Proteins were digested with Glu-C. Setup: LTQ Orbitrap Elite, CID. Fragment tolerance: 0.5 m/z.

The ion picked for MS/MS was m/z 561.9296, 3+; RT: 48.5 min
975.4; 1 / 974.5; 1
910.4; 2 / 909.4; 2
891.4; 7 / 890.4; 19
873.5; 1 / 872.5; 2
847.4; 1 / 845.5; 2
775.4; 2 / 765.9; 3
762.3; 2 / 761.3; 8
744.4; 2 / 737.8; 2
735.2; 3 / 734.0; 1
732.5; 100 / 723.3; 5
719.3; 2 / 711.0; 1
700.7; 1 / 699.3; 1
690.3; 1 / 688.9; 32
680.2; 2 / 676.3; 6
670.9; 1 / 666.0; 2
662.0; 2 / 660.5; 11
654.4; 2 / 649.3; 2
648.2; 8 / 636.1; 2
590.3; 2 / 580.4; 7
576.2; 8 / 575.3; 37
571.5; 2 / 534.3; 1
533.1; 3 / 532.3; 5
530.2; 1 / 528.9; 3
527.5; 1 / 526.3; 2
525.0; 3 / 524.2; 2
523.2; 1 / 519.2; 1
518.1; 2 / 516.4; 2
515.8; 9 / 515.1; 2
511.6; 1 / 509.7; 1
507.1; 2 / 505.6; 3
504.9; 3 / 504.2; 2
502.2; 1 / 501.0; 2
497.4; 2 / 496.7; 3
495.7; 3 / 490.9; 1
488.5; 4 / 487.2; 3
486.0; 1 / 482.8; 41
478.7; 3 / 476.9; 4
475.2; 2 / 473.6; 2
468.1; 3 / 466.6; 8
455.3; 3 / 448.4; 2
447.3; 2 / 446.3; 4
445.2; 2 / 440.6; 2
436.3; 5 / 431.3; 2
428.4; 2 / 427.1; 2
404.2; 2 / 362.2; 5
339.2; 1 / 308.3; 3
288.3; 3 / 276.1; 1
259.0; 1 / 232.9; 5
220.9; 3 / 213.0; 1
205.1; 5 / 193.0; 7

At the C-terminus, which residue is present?
E = glutamate.

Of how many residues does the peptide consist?
15 residues.

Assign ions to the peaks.
y(5) at 575.3, y(6) +T at 676.3, y(8)^2 +RV at 466.6, y(9)^2 +V at 515.8, y(10)^2 +E at 580.4, y(11)^2 +C[+57.0215] at 660.5, y(12)^2 +G at 688.9, y(13)^2 +S at 732.5, b(2) +GY at 220.9, b(3) +S at 308.3, b(5) +GC[+57.0215] at 525.0, b(8)^2 +EVR at 455.3, b(9)^2 +V at 504.9, y(13)-H2O^3 at 482.8, y(5) 13C at 576.2

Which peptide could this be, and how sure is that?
{"GYSGC[+57.0215]EVRVTPSRSE": "99%"}

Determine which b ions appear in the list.
b2, b3, b5, b8 and b9.

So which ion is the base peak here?
The peak at m/z 732.5 is the ion y(13)^2, which here means the last 13 residues (SGCEVRVTPSRSE), charge 2+.